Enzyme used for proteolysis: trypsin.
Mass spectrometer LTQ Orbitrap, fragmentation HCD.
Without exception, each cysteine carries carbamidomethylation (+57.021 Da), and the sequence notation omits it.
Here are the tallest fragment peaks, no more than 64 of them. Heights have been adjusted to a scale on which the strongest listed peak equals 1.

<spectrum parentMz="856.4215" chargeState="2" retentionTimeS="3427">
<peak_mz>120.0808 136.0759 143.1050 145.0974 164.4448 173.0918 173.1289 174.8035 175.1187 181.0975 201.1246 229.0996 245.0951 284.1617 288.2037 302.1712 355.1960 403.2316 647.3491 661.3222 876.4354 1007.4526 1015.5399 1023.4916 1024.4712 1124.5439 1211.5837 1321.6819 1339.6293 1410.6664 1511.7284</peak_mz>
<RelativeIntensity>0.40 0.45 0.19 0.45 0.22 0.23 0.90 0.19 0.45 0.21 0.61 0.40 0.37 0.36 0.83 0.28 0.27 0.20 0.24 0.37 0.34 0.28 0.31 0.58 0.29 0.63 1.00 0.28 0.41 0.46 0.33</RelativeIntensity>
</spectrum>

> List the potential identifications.
SITAQSTFNDLMDLR
Reliability: 99%

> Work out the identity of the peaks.
- 175.1187: y1
- 288.2037: y2
- 403.2316: y3
- 647.3491: y5
- 876.4354: y7
- 1023.4916: y8
- 1124.5439: y9
- 1211.5837: y10
- 1339.6293: y11
- 1410.6664: y12
- 1511.7284: y13
- 201.1246: b2
- 302.1712: b3
- 661.3222: y11-H2O²⁺
- 284.1617: b3-H2O
- 355.1960: b4-H2O
- 173.1289: a2
- 145.0974: internal TA-CO
- 173.0918: internal TA
- 120.0808: imm. F

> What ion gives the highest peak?
Ion y10 is the peak at m/z 1211.5837: the last 10 residues (STFNDLMDLR), charge 1+.

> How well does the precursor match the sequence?
Calculated m/z: 856.4196; error: +2.2 ppm.

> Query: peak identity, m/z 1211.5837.
The ion y10 accounts for m/z 1211.5837: the last 10 residues (STFNDLMDLR), charge 1+.